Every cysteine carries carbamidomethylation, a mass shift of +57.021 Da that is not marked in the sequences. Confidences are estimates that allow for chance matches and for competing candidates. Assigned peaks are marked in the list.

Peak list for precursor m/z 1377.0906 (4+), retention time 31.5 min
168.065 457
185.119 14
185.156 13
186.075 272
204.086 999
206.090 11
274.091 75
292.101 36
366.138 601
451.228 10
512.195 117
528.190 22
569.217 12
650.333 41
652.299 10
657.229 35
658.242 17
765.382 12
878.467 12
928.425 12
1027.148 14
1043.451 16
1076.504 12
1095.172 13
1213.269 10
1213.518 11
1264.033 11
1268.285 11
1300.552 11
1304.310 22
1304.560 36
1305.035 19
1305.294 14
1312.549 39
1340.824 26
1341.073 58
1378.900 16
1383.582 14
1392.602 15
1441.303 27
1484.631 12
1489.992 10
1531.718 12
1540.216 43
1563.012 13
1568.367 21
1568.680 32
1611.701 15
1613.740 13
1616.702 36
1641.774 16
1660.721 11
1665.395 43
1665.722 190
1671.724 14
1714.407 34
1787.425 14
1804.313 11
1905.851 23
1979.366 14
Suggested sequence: no reliable match
Measured neutral mass: 5504.333 Da

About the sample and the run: The protease here was trypsin. Fragmentation = HCD.